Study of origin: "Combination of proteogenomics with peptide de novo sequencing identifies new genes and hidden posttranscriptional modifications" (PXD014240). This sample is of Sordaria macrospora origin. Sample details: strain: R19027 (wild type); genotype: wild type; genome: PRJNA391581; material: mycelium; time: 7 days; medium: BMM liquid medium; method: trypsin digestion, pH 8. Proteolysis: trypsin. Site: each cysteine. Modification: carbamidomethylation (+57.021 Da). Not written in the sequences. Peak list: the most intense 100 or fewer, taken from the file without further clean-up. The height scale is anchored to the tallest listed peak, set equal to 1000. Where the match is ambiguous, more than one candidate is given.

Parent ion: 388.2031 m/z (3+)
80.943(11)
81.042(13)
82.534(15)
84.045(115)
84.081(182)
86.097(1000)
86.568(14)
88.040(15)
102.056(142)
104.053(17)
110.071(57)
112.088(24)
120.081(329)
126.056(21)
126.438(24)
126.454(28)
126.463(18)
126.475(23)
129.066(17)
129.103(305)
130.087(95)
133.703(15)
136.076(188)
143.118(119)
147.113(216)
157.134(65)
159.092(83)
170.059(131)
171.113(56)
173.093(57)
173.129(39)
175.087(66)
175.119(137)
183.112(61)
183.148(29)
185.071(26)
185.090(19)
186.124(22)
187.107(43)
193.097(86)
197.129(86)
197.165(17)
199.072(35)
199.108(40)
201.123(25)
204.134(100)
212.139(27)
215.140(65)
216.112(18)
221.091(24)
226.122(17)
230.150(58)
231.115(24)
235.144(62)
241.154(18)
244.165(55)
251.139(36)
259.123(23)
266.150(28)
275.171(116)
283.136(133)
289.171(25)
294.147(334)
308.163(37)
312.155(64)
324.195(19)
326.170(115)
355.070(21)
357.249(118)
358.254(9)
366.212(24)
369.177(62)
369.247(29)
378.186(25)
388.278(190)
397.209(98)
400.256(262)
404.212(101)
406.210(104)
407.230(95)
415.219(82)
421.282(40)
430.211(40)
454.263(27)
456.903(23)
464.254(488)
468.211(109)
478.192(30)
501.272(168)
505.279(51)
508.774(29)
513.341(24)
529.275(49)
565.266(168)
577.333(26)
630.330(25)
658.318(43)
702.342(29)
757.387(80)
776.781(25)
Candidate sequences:
  KWDVEVMAGK, probability 90%
Modifications: none
Calculated mass: 1161.5852 Da
Precursor error: +1.9 ppm
Matched intensity: 22%
Cleavages seen: 7 of 9
Organism: Sordaria macrospora
Residues the ladder does not order: K1-D3
Peak annotations: {"84.045": "immonium E-H2O", "84.081": "immonium K-NH3", "88.040": "immonium D", "102.056": "immonium E", "104.053": "immonium M", "129.103": "y1-H2O+", "130.087": "y1-NH3+", "147.113": "y1+", "159.092": "immonium W", "186.124": "y2-H2O+", "187.107": "y2-NH3+", "204.134": "y2+", "275.171": "y3+", "406.210": "y4+", "430.211": "b3+", "505.279": "y5+", "529.275": "b4+", "658.318": "b5+", "757.387": "b6+"}